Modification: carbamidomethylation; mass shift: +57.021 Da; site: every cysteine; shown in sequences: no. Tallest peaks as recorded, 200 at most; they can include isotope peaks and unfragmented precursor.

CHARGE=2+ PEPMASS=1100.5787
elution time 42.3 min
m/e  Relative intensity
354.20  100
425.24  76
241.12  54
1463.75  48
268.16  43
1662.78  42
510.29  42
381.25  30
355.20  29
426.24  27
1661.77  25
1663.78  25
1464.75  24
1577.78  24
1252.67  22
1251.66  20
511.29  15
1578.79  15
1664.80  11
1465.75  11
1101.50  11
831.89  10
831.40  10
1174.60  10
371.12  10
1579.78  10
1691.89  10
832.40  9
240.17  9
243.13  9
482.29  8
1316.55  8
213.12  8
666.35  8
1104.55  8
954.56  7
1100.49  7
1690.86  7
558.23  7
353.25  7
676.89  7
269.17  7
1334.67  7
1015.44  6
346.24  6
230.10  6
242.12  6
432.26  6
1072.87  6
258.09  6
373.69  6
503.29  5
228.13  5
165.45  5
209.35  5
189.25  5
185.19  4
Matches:
#1 [Delta:H(2)C(2)]-AGILEINPDGTGEKIYASGLR | speculative, 35%
#2 another sequence or form | fair, 65%
Measured neutral mass: 2199.143 Da
Fragment assignments: 240.17 -> a3 | 268.16 -> b3 | 269.17 -> b3 iso1 | 353.25 -> a4 | 381.25 -> b4 | 432.26 -> y4 | 482.29 -> a5 | 503.29 -> y5 | 510.29 -> b5 | 511.29 -> b5 iso1 | 666.35 -> y6 | 1251.66 -> y12 | 1252.67 -> y12 iso1 | 1463.75 -> y14 | 1464.75 -> y14 iso1 | 1465.75 -> y14 iso2 | 1577.78 -> y15 | 1578.79 -> y15 iso1 | 1579.78 -> y15 iso2 | 1690.86 -> y16

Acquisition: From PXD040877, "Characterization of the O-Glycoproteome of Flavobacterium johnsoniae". The specimen is from Flavobacterium johnsoniae UW101. Sample conditions: strain: UW101; extract: SDS-PAGE gel bands, trypsin digest. Proteins were cut into peptides with trypsin. For these measurements the instrument was Orbitrap Fusion Lumos.